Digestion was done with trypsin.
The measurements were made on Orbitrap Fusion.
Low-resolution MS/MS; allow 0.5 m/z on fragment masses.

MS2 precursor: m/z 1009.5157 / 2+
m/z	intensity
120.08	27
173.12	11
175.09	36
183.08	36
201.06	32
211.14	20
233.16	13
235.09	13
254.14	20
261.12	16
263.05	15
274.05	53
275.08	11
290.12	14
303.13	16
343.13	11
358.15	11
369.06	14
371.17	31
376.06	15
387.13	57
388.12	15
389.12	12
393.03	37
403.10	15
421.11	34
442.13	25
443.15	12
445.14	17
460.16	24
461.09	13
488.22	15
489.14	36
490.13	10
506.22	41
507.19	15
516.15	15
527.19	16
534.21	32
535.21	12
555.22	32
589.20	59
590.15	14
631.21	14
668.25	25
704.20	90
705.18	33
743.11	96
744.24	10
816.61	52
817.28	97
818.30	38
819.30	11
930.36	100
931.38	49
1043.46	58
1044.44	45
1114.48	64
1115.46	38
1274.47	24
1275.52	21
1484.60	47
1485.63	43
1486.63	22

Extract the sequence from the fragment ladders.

The neutral mass calculated from the precursor m/z 1009.5157 and charge 2+ is 2017.017 Da.

y ions read from the C-terminal end; the starting point is water plus a proton (19.018):
y1 175.09: +156.07 = R
y2 290.12: +115.03 = D
y3 389.12: +99.00 = V
y4 460.16: +71.04 = A
y5 589.20: +129.04 = E
y6 704.20: +115.00 = D
y7 817.28: +113.08 = L/I
y8 930.36: +113.08 = L/I
y9 1043.46: +113.10 = L/I
y10 1114.48: +71.02 = A
y11 1274.47: +159.99 = C(+57.02)
y13 1484.60: +210.13 = a gap that may be L/I + P (this step gives no order)
Beyond the last y ion, up to the whole peptide (MH+): 533.42 = a gap of unknown composition

From the N-terminus, the b series, with one proton (1.007) as its origin:
b2 201.06: +200.05 = a gap that may be A + E, or L/I + S, or T + V (this step gives no order)
b 387.13: +186.07 = a gap that may be W, or A + D, or E + G, or S + V (this step gives no order)
b 534.21: +147.08 = F
b 631.21: +97.00 = P
b 744.24: +113.03 = L/I

The steps fix [200.05][186.07]FPLC[Carbamidomethyl]ALLLDEAVDR, where a mass stands for residues that they leave open. Any L could be I.

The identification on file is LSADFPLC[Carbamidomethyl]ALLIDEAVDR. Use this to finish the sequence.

Gap 200.05 -> LS (200.116)
Gap 186.07 -> AD (186.064)
Its calculated mass is 2017.019 Da, and the precursor gives 2017.017.

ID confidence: secure
Ion assignments:
- y_1, 175.09
- y_2, 290.12
- y_3, 389.12
- y_4, 460.16
- y_5, 589.20
- y_6, 704.20
- y_7, 817.28
- y_8, 930.36
- y_9, 1043.46
- y_10, 1114.48
- y_11, 1274.47
- y_13, 1484.60
- y_13++, 743.11
- y_14++, 816.61
- b_2, 201.06
- b_4, 387.13
- b_5, 534.21
- b_6, 631.21
- b_7, 744.24
- y_4-H2O, 442.13
- b_2-H2O, 183.08
- b_3-H2O, 254.14
- b_4-H2O, 369.06
- b_5-H2O, 516.15
- a_2, 173.12
- F immonium, 120.08
- b_4 13C, 388.12
- b_5 13C, 535.21
- y_5 13C, 590.15
- y_6 13C, 705.18
- y_7 13C, 818.30
- y_8 13C, 931.38
- y_9 13C, 1044.44
- y_10 13C, 1115.46
- y_11 13C, 1275.52
- y_13 13C, 1485.63